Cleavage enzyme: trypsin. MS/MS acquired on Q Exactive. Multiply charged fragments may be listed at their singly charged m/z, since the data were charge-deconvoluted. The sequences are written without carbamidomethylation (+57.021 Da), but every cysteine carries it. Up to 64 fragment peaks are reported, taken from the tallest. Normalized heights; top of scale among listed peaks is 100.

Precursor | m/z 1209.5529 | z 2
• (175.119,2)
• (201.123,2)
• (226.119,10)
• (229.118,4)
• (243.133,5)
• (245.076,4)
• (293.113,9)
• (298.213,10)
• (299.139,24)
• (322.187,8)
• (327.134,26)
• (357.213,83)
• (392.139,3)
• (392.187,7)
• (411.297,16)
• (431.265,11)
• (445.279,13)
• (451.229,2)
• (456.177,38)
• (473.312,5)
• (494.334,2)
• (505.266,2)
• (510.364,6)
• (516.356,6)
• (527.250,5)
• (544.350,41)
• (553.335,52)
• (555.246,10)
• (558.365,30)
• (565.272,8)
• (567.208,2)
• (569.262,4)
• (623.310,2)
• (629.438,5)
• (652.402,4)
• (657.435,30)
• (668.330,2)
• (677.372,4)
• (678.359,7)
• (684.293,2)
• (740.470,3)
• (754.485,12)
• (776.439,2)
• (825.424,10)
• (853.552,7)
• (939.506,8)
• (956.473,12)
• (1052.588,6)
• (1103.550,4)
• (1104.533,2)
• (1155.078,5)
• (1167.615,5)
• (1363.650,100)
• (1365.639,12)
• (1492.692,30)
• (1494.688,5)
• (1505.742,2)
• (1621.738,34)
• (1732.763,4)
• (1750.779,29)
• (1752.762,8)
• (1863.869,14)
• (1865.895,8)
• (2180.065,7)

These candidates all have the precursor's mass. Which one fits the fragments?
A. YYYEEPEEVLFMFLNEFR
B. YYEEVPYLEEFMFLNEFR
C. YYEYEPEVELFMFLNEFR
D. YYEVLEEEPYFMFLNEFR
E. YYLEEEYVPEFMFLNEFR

Answer: D
Matched b and y ion counts: 9 for A, 11 for B, 10 for C, 16 for D and 10 for E.

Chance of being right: 0.99
Matched peaks: 175.119 -> y1; 322.187 -> y2; 451.229 -> y3; 565.272 -> y4; 678.359 -> y5; 825.424 -> y6; 956.473 -> y7; 1363.650 -> y10; 1492.692 -> y11; 1621.738 -> y12; 1750.779 -> y13; 1863.869 -> y14; 327.134 -> b2; 456.177 -> b3; 555.246 -> b4; 668.330 -> b5; 1732.763 -> y13-H2O; 299.139 -> a2; 527.250 -> a4; 201.123 -> internal EV-CO; 229.118 -> internal EV; 243.133 -> internal LE; 293.113 -> internal YE; 505.266 -> internal YEVL